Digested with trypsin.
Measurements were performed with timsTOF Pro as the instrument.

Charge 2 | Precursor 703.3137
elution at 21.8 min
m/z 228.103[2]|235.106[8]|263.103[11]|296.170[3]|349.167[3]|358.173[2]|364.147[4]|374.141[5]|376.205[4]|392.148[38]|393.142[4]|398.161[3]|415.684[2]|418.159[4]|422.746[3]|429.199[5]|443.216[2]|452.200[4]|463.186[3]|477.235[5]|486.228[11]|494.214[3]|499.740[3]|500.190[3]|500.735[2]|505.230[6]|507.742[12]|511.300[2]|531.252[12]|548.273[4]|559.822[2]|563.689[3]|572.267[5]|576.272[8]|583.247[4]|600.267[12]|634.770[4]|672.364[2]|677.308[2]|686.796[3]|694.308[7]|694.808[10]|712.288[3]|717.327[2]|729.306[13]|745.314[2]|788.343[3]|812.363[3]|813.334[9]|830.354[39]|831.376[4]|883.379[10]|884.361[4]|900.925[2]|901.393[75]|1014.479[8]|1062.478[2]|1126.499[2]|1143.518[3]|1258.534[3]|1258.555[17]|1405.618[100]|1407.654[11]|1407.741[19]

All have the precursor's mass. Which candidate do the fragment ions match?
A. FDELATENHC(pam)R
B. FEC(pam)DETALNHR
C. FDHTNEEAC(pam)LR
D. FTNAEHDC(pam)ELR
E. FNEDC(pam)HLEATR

FDELATENHC(pam)R, labeled A.

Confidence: very high
Identified fragments:
y2 +C(pam)R 349.17
y3 +H 486.23
y4 +N 600.27
y5 +E 729.31
y6 +T 830.35
y6 2+ 415.68
y7 +A 901.39
y8 +L 1014.48
y8 2+ 507.74
y9 +E 1143.52
y9 2+ 572.27
y10 +D 1258.56
b2 +FD 263.10
b3 +E 392.15
b4 +L 505.23
b5 +A 576.27
b6 +T 677.31
y4-NH3 583.25
y5-NH3 712.29
y6-NH3 813.33
y7-H2O 883.38
y7-NH3 884.36
y9-NH3 1126.50
b3-H2O 374.14
b7-H2O 788.34
a2 235.11
a3 364.15
a4 477.24
a5 548.27
p-H2O 2+ 694.31
p-NH3 2+ 694.81
p 1405.62
DELA internal 429.20